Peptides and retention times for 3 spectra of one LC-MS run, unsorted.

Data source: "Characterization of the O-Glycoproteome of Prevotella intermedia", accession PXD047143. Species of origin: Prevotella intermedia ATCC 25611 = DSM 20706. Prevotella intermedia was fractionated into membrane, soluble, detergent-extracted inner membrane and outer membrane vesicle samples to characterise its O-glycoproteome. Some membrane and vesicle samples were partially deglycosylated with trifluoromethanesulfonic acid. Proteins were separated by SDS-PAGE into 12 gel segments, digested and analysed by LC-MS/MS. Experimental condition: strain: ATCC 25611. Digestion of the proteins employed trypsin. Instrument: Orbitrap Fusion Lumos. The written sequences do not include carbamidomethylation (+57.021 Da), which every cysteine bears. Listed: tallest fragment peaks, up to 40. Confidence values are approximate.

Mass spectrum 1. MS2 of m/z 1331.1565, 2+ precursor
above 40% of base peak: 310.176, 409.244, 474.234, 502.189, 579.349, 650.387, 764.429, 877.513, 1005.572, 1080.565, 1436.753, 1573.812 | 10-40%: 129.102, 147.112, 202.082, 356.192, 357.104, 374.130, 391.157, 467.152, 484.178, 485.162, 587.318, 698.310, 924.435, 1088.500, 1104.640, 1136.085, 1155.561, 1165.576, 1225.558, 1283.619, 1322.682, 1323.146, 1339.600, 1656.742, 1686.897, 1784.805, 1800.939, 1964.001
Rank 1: SNGDQPVYNIHNSMVQLNAGIVYK, probability 99%
Peak annotations: 310.176 -> y2, 1573.812 -> y14, 409.244 -> y3, 764.429 -> y7, 579.349 -> y5, 1436.753 -> y13, 1080.565 -> y19++, 650.387 -> y6, 877.513 -> y8, 1005.572 -> y9, 502.189 -> b5, 474.234 -> PVYN internal, 1136.085 -> y20-NH3++, 374.130 -> b4, 1656.742 -> b15, 147.112 -> y1, 1225.558 -> b11, 356.192 -> QLN internal, 1104.640 -> y10, 587.318 -> PVYNI internal, 1339.600 -> b12, 1964.001 -> y17, 1800.939 -> y16, 698.310 -> b7, 485.162 -> b5-NH3, 484.178 -> b5-H2O, 1088.500 -> b10, 1686.897 -> y15, 357.104 -> b4-NH3, 129.102 -> y1-H2O, 1784.805 -> b16, 202.082 -> b2
Eluted at 43.2 min

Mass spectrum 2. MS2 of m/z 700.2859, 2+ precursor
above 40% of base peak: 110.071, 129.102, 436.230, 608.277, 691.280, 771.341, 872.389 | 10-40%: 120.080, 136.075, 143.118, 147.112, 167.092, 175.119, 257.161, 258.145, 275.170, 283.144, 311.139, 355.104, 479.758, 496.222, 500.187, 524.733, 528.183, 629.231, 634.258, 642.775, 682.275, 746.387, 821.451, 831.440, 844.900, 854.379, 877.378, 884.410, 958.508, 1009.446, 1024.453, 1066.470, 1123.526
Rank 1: DW(diox)GHTYGDGFGR, probability 90%
Peak annotations: 872.389 -> y8, 771.341 -> y7, 436.230 -> y4, 691.280 -> prec-H2O++, 608.277 -> y6, 110.071 -> imm H, 136.075 -> imm Y, 120.080 -> imm F, 1066.470 -> y10, 1009.446 -> y9, 528.183 -> b4, 629.231 -> b5, 642.775 -> y11++, 500.187 -> a4, 524.733 -> y10-H2O++, 175.119 -> y1, 496.222 -> y9-H2O++, 854.379 -> y8-H2O, 634.258 -> y11-NH3++
Eluted at 30.5 min

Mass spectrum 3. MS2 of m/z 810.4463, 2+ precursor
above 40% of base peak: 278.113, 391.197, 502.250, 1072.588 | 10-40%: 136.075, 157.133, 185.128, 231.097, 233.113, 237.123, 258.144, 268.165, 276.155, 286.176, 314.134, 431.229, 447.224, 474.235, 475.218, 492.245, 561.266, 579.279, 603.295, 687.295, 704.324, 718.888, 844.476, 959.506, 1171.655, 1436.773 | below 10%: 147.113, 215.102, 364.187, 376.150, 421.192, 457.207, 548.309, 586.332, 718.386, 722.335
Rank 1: IATYVIDKLTPEEK, probability 99%
Peak annotations: 502.250 -> y4, 1072.588 -> y9, 959.506 -> y8, 185.128 -> b2, 286.176 -> b3, 844.476 -> y7, 1171.655 -> y10, 136.075 -> imm Y, 276.155 -> y2, 258.144 -> y2-H2O, 603.295 -> y5, 157.133 -> a2, 431.229 -> b4-H2O, 718.888 -> y12++ M+1, 268.165 -> b3-H2O, 147.113 -> y1, 586.332 -> y10++, 548.309 -> b5, 364.187 -> TYV internal, 718.386 -> y12++
Eluted at 36.7 min